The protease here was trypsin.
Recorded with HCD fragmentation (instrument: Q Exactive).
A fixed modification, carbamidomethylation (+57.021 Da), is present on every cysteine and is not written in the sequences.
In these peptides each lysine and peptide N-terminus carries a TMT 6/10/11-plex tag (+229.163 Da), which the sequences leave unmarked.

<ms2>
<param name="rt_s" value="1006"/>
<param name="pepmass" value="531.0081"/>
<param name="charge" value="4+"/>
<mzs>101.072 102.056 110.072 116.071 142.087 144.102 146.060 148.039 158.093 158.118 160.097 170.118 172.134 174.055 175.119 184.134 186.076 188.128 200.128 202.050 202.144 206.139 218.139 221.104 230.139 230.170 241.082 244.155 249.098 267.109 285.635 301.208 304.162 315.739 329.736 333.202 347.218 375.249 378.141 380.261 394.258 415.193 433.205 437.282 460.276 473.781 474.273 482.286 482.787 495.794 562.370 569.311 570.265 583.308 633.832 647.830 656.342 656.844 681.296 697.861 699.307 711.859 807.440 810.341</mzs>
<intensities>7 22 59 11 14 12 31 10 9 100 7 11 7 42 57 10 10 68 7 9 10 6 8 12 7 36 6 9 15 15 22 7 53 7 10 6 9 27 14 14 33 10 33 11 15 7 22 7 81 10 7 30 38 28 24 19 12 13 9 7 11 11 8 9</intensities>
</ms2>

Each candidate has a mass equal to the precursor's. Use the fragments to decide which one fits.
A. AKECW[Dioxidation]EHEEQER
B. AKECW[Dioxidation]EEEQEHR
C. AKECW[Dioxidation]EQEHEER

Option: C; peptide: AKECW[Dioxidation]EQEHEER. Looking at matched b and y ions, we get 8 for A, 7 for B and 13 for C.

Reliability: 0.90
Interpreted peaks:
101.072: immonium Q
102.056: immonium E
110.072: immonium H
158.093: y1-NH3
175.119: y1
230.170: whole tag
285.635: y4^2
301.208: b1
304.162: y2
329.736: b2^2
394.258: b3^2
415.193: y3-H2O
433.205: y3
474.273: b4^2
570.265: y4
583.308: b5^2
647.830: b6^2
681.296: y5-H2O
699.307: y5
711.859: b7^2
810.341: y6-NH3